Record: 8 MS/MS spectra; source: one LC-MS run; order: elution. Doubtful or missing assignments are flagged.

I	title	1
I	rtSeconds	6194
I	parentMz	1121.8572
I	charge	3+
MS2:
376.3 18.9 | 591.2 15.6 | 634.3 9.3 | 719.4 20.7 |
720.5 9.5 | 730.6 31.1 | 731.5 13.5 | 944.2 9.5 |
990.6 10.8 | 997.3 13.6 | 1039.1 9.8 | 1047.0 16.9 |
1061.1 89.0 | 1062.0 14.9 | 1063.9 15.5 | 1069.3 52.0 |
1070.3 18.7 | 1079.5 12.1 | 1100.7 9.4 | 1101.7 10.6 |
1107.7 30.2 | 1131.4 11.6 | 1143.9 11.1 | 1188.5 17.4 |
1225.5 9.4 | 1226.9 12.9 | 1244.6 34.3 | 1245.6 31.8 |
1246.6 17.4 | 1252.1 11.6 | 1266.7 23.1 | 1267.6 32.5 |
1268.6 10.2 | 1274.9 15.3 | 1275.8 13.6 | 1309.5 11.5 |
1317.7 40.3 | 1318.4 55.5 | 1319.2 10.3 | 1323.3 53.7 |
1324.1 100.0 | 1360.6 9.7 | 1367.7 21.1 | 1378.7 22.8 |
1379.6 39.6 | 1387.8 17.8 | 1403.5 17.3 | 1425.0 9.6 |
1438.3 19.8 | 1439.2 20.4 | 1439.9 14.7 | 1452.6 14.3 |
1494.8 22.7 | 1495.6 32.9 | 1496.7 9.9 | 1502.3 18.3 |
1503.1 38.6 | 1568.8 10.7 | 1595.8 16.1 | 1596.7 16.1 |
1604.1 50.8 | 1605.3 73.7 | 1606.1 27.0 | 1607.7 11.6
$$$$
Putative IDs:
1. [TMT6plex]-MTEQPMMC[Nethylmaleimide]AYC[Nethylmaleimide]VTEPSAGSDVAAIK[TMT6plex], carrying a sodium ion in place of a proton (+21.982 Da) at an undetermined site (prob. 40%)
2. something unlisted (prob. 60%)
Observed mass: 3362.550 Da
Annotation:
- y1, 376.3
- b3, 591.2
- b4, 719.4
- b4 isotope, 720.5
- y5, 730.6
- y5 isotope, 731.5
- y18^2+, 1143.9
- y11, 1244.6
- y11 isotope, 1245.6
- y20^2+, 1274.9
- b20^2+, 1317.7
- y21^2+, 1323.3
- b9-NH3, 1360.6
- b23^2+, 1438.3
- b24^2+, 1494.8
- y24^2+, 1502.3
- y14, 1595.8
- y14 isotope, 1596.7

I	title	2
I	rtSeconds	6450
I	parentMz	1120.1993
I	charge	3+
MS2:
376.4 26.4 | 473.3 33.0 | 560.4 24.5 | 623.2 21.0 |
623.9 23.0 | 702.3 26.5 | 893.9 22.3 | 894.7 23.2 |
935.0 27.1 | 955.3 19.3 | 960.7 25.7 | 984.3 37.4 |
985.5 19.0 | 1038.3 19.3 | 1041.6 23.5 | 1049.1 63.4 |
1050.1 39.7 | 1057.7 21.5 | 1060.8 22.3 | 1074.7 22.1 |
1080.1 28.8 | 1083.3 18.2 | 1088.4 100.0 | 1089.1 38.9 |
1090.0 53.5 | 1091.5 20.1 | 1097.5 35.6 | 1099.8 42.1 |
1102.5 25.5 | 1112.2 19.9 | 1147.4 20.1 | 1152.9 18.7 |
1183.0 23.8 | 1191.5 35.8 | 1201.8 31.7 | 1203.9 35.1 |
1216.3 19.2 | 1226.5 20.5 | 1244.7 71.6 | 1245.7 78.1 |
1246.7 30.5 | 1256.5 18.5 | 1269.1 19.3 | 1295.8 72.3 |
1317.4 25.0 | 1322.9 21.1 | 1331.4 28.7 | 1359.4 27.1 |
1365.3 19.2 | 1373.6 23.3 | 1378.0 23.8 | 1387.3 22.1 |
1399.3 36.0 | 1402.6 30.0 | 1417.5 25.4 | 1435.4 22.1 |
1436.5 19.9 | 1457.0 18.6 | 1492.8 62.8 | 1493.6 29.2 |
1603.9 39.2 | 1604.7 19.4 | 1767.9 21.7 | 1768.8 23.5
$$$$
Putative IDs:
1. [TMT6plex]-M[Oxidation]TEQPMMC[Nethylmaleimide]AYC[Nethylmaleimide]VTEPSAGSDVAAIK[TMT6plex] picked at isotope +1 (prob. 25%)
2. [TMT6plex]-MTEQPM[Oxidation]MC[Nethylmaleimide]AYC[Nethylmaleimide]VTEPSAGSDVAAIK[TMT6plex] picked at isotope +1 (prob. 20%)
3. [TMT6plex]-MTEQPMM[Oxidation]C[Nethylmaleimide]AYC[Nethylmaleimide]VTEPSAGSDVAAIK[TMT6plex] picked at isotope +1 (prob. 20%)
4. something unlisted (prob. 35%)
Observed mass: 3357.576 Da (M+1 peak)
Annotation under the best match:
- y1, 376.4
- y3, 560.4
- b14^2+, 1057.7
- y9, 1060.8
- y10, 1147.4
- y11, 1244.7
- y12, 1373.6
- b22^2+, 1399.3
- b23^2+, 1435.4

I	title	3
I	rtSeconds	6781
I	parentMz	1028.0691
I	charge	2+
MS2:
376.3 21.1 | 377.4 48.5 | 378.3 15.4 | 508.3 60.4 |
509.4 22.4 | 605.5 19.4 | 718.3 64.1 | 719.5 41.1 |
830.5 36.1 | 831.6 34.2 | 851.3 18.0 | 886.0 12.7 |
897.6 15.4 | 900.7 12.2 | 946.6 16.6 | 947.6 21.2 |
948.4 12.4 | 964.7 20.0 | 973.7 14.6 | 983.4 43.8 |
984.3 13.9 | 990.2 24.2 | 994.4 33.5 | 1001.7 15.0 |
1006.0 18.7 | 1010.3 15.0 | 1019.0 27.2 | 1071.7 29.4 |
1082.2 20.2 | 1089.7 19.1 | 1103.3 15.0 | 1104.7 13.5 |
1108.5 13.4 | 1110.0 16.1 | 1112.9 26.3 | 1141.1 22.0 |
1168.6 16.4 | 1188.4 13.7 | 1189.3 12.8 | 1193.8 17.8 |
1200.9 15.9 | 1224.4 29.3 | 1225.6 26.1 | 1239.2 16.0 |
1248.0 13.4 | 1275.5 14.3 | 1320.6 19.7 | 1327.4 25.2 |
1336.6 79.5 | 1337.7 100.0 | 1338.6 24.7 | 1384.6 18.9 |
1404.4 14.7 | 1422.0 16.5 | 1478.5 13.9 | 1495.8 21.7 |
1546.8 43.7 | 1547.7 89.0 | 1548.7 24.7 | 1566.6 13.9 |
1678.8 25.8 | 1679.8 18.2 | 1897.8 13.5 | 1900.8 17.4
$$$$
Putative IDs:
1. [TMT6plex]-FMPIPMYDAAQALK[TMT6plex] picked at isotope +1 (prob. 98%)
Intensity explained: 36% | Observed mass: 2054.124 Da (M+1 peak) | Order not shown by the fragments: P3-I4, P5-M6, Y7-D8, A9-L13
Annotation:
- y1, 376.3
- b1, 377.4
- b1 isotope, 378.3
- b2, 508.3
- b2 isotope, 509.4
- b4, 718.3
- y6, 830.5
- y8, 1108.5
- b8, 1224.4
- b8 isotope, 1225.6
- y10, 1336.6
- y12, 1546.8
- b12-H2O, 1547.7
- b13, 1678.8
- b13 isotope, 1679.8

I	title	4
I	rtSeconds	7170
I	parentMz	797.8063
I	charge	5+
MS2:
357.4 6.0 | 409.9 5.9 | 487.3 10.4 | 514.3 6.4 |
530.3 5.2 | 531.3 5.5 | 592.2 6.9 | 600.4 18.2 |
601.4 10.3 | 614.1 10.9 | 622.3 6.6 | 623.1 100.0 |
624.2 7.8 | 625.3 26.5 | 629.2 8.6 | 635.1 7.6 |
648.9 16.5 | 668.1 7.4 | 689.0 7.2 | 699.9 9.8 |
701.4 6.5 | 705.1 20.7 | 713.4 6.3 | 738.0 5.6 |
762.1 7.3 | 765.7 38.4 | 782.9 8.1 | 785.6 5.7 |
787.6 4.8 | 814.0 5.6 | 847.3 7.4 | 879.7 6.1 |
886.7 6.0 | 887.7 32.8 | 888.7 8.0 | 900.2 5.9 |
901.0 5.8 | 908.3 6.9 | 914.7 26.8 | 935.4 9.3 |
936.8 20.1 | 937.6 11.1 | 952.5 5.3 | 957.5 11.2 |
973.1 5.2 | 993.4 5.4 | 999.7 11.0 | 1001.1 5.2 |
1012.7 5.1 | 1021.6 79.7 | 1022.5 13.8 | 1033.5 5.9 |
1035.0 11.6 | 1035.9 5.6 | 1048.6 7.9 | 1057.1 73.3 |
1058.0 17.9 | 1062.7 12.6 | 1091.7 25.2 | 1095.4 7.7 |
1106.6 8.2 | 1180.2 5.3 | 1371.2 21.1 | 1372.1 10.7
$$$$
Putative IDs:
1. [TMT6plex]-SAVLISSK[TMT6plex]PGC[Nethylmaleimide]FVAGADINMLSSC[Nethylmaleimide]TTPQEATR with a sodium ion in place of a proton (+21.982 Da); the site is not settled (prob. 40%)
2. something unlisted (prob. 60%)
Observed mass: 3983.995 Da
Annotation:
- b3, 487.3
- b4, 600.4
- b8^2+, 623.1
- b10^2+, 699.9
- y6, 701.4
- b5, 713.4
- b11^2+, 814.0
- b7 or b12^2+, 887.7
- y16^2+, 957.5
- b15^2+, 1001.1
- y18^2+, 1021.6
- y19^2+, 1057.1
- y26^3+, 1062.7
- y27^3+, 1091.7
- y20^2+, 1106.6
- y21^2+, 1180.2
- y24^2+, 1371.2

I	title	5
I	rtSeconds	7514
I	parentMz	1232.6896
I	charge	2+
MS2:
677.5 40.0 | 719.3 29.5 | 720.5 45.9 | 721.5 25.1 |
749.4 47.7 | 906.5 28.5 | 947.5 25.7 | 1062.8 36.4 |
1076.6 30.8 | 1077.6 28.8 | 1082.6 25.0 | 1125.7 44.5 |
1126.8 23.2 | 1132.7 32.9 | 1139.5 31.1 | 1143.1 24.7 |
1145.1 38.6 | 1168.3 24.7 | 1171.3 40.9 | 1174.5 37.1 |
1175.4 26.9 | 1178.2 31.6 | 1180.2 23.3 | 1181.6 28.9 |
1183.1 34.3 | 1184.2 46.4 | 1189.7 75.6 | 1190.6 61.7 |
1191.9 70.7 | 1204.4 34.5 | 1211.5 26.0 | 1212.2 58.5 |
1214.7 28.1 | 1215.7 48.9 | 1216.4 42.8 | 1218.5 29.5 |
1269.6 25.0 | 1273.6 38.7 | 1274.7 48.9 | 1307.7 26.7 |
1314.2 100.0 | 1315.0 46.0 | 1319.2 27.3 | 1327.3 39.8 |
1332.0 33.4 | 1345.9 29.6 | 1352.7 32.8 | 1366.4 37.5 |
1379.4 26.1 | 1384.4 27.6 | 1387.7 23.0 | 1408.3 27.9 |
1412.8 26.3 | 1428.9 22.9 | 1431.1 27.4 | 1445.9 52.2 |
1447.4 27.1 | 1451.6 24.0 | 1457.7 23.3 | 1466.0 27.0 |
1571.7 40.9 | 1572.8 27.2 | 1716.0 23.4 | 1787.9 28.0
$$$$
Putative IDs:
1. [TMT6plex]-YGLADVVENPGIITDIGMK[TMT6plex] picked at isotope +1 (prob. 80%)
2. something unlisted (prob. 20%)
Observed mass: 2463.365 Da (M+1 peak)
Annotation:
- y4, 677.5
- b5, 749.4
- b7, 947.5
- b8, 1076.6
- b10-H2O, 1269.6
- y10, 1273.6
- y11, 1387.7
- b12, 1457.7

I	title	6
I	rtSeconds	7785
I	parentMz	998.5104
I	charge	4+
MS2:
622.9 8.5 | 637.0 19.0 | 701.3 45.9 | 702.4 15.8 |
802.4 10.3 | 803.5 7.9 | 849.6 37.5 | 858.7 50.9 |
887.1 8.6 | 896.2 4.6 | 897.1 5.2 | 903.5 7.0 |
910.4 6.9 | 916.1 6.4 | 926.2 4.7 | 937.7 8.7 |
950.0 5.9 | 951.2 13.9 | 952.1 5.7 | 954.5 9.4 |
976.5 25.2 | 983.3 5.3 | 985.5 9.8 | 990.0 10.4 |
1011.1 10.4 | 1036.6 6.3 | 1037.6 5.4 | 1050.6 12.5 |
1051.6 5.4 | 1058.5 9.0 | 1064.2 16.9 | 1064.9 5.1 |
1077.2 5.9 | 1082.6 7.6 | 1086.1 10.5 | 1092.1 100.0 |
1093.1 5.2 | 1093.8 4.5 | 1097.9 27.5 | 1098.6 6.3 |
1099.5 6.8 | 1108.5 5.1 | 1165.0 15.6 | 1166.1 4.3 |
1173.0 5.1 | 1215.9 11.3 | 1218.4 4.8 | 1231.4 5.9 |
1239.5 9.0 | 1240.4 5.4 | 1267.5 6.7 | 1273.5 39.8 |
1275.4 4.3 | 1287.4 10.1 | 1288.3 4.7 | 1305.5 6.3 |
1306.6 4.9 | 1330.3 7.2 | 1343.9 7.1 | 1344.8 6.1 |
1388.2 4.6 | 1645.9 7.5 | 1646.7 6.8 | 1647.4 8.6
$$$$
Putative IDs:
1. [TMT6plex]-S[Formyl]AVLISSK[TMT6plex]PGC[Nethylmaleimide]FVAGADINMLSSC[Nethylmaleimide]TTPQEATR (prob. 10%)
2. [TMT6plex]-SAVLISS[Formyl]K[TMT6plex]PGC[Nethylmaleimide]FVAGADINMLSSC[Nethylmaleimide]TTPQEATR (prob. 10%)
3. [TMT6plex]-SAVLIS[Formyl]SK[TMT6plex]PGC[Nethylmaleimide]FVAGADINMLSSC[Nethylmaleimide]TTPQEATR (prob. 10%)
4. something unlisted (prob. 70%)
Observed mass: 3990.012 Da
Annotation under the best match:
- b8^2+, 637.0
- y6, 701.3
- y6 isotope, 702.4
- y7, 802.4
- y8, 903.5
- y16-H2O^2+, 937.7
- b13^2+, 951.2
- b16^2+, 1050.6
- b18^2+, 1165.0
- y10, 1218.4
- b20^2+, 1287.4
- y11, 1305.5
- y11 isotope, 1306.6
- b21^2+, 1343.9

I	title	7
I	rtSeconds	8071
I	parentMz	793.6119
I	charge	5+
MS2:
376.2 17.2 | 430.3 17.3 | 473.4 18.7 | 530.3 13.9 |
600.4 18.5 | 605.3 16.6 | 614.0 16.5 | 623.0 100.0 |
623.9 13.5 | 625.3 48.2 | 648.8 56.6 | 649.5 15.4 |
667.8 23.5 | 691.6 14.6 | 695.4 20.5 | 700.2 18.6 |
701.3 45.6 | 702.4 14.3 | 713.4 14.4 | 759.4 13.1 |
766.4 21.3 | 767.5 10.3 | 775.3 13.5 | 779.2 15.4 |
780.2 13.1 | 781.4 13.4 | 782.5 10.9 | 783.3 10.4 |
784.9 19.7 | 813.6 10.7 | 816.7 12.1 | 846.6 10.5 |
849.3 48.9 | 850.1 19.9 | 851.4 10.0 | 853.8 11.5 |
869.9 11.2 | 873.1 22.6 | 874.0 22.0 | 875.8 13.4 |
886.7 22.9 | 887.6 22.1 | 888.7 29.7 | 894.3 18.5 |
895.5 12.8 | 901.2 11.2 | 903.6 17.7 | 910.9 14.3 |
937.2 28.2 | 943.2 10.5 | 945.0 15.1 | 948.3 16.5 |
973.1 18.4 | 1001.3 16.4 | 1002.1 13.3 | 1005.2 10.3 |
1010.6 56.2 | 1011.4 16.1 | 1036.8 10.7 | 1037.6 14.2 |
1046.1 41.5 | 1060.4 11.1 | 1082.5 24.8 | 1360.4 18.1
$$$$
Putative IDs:
1. [TMT6plex]-SAVLISSK[TMT6plex]PGC[Nethylmaleimide]FVAGADINMLSSC[Nethylmaleimide]TTPQEATR picked at isotope +1 (prob. 90%)
Intensity explained: 31% | Observed mass: 3963.023 Da (M+1 peak) | Order not shown by the fragments: S1-L4, S6-K8, P9-G10, C11-V13, G15-A16, D17-C24, P27-R32
Annotation:
- b4, 600.4
- b8^2+, 623.0
- b5-H2O, 695.4
- b10^2+, 700.2
- y6, 701.3
- y6 isotope, 702.4
- b5, 713.4
- y8, 903.6
- b13^2+, 937.2
- y18^2+, 1010.6
- b16^2+, 1036.8
- y19^2+, 1046.1
- y24^2+, 1360.4

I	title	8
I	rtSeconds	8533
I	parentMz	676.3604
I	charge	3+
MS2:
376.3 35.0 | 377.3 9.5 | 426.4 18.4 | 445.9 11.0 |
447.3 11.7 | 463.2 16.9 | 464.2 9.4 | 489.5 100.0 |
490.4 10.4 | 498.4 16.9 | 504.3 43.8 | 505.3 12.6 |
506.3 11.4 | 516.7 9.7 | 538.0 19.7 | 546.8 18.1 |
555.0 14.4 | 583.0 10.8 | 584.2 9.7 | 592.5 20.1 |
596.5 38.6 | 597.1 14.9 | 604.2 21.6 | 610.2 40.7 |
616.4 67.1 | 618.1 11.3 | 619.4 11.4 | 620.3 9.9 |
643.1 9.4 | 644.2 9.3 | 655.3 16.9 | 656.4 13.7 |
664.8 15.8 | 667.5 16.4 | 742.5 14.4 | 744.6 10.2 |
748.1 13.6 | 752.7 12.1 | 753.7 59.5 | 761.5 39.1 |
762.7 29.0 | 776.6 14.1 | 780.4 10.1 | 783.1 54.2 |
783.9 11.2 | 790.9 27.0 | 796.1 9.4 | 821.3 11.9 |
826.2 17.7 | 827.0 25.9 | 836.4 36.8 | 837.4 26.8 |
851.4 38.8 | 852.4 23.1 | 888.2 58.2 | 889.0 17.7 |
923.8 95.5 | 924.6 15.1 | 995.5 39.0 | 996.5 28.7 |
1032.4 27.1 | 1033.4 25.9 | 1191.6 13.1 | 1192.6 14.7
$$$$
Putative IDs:
1. [TMT6plex]-YILSDSSPVPEFPLAY (prob. 90%)
Mass error: +4.5 ppm | Intensity explained: 32% | Observed mass: 2026.059 Da | Cleavage: one end was not made by the enzyme | Order not shown by the fragments: Y1-L3, S4-D5, P10-E11, P13-L14
Annotation:
- y4, 463.2
- b8^2+, 546.8
- b9^2+, 596.5
- y5, 610.2
- b3, 619.4
- b12^2+, 783.1
- b5, 821.3
- y7, 836.4
- b14^2+, 888.2
- b15^2+, 923.8
- b7, 995.5
- b7 isotope, 996.5
- y9, 1032.4
- b9, 1191.6

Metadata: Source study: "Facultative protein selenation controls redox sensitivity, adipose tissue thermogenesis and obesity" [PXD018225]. Sample organism: Mus musculus. Peptides were produced with trypsin as the protease. The peptide ions were fragmented by CID; the mass spectrometer was LTQ Orbitrap Velos. The fragment scans are low resolution (about ±0.5 m/z).